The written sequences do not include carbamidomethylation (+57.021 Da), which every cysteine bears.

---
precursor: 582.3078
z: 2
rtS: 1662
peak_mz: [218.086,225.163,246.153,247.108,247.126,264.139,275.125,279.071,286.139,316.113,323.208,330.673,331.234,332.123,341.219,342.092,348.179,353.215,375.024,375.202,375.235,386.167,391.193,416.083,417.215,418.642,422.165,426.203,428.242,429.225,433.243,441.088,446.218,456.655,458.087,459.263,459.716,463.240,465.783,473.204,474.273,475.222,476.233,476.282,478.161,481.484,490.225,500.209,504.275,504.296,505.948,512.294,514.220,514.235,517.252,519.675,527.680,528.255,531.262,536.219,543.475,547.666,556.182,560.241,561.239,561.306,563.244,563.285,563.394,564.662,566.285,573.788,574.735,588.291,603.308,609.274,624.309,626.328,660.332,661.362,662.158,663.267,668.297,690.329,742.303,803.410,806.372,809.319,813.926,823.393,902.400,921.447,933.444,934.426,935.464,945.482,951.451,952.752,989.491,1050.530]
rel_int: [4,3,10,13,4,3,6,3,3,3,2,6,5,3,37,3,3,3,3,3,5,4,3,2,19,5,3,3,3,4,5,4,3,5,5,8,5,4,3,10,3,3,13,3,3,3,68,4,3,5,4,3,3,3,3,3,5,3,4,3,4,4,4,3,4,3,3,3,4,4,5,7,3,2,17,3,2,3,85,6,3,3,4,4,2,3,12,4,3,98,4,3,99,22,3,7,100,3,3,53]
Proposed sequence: LVQYGLDEAR [0.99]
Mass error: +2.4 ppm
Share of listed intensity explained: 68%
Bonds covered: 9 of 9
Protein: ATP-dependent zinc metalloprotease FtsH (ftsH, B8H444)
Location: 551-560
Protein's organism: Caulobacter vibrioides
Precursor neutral mass: 1162.601 Da
Order not shown by the fragments: none
What each peak is:
951.451 y8+
933.444 y8-H2O+
823.393 y7+
660.332 y6+
490.225 y4+
1050.530 y9+
341.219 b3+
934.426 y8-NH3+
603.308 y5+
476.233 y8++
806.372 y7-NH3+
246.153 y2+
473.204 y4-NH3+
573.788 precursor-NH3++
330.673 y6++
375.202 y3+
517.252 y9-NH3++
989.491 b9+
286.139 int GLD
316.113 int DEA
504.275 b4+
561.306 b5+
323.208 b3-H2O+

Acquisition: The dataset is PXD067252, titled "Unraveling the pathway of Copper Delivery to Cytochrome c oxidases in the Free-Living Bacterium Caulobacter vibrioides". Sample species: Caulobacter vibrioides NA1000. Conditions of this sample: strain: NA1000; material: whole cells. Digestion: trypsin. Measurements were performed with timsTOF Pro as the instrument.